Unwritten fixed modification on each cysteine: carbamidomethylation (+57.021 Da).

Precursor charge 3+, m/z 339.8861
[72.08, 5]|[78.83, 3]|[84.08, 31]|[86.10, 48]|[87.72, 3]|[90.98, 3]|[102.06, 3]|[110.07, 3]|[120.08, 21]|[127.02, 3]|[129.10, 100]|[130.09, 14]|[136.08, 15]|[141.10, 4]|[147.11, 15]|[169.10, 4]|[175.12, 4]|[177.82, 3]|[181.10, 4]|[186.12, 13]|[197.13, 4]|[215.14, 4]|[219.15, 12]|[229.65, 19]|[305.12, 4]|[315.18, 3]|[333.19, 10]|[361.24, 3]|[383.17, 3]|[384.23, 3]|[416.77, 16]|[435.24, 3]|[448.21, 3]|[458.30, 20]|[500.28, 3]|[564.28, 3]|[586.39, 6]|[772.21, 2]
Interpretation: GKFVKPTLK [very strong, 99%]
Modifications: none; Elemental formula: C49H84N12O11; Calculated monoisotopic mass: 1016.6383 Da; Backbone bonds with an ion: 6 of 8; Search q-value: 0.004; Protein's organism: Psylliodes chrysocephalus; Measured neutral mass: 1016.636 Da; Residues the ladder does not order: G1-K2, T7-L8
Annotated peaks: y1-H2O at 129.10, Imm-L/I at 86.10, Imm-K-NH3 at 84.08, Imm-F at 120.08, y4 at 458.30, y4++ at 229.65, y7++ at 416.77, y1 at 147.11, y1-NH3 at 130.09, b2 at 186.12, b3 at 333.19, y5 at 586.39, Imm-V at 72.08, b2-NH3 at 169.10, int(TL) at 215.14, int(TL-H2O) at 197.13, y3 at 361.24, b3-H2O at 315.18

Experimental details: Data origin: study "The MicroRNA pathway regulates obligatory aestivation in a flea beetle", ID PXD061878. This sample is of Psylliodes chrysocephalus origin. Sample conditions: material: whole body, adult females (pool of 4). Digestion was done with trypsin. These are HCD spectra acquired on Q Exactive.